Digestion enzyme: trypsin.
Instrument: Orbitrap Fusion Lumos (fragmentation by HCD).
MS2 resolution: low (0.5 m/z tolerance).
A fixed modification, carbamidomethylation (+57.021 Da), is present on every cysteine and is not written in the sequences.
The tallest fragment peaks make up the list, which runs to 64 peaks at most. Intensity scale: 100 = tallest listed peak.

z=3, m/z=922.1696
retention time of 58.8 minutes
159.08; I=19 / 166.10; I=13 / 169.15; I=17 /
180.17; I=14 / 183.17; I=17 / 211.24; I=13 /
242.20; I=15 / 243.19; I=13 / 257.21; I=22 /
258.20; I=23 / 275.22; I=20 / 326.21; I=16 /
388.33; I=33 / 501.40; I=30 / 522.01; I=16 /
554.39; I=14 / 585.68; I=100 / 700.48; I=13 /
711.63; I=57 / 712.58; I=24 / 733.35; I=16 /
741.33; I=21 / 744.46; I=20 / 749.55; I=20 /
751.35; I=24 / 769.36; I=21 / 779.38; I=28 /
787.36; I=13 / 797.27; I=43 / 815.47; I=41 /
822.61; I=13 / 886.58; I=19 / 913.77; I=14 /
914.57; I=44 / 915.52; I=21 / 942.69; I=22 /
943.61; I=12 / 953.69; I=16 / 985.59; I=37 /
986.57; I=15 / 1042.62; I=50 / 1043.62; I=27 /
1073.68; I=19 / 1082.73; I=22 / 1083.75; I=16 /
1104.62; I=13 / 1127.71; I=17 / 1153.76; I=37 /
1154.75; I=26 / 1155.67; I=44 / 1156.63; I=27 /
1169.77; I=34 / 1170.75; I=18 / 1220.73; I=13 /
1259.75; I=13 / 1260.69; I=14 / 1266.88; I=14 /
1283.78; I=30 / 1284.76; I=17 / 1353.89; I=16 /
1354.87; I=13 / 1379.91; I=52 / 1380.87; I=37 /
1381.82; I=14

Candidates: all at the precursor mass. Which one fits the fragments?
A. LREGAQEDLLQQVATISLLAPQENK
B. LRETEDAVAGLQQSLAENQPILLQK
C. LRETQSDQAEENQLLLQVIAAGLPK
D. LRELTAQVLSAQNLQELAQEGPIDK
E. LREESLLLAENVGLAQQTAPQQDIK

Answer: B, LRETEDAVAGLQQSLAENQPILLQK. Compare the matched b and y ions: 4 for A, 19 for B, 3 for C, 2 for D and 4 for E.

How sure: firm
Assignments:
257.21  y2-H2O
258.20  y2-NH3
275.22  y2
388.33  y3
501.40  y4
522.01  b10++
711.63  y6
712.58  y6 iso1
744.46  b6
815.47  b7
822.61  y7-NH3
886.58  a8
914.57  b8
915.52  b8 iso1
953.69  y8
985.59  b9
986.57  b9 iso1
1042.62  b10
1043.62  b10 iso1
1082.73  y9
1083.75  y9 iso1
1127.71  a11
1153.76  y10
1154.75  y10 iso1
1155.67  b11
1156.63  b11 iso1
1266.88  y11
1283.78  b12
1284.76  b12 iso1
1353.89  y12
1354.87  y12 iso1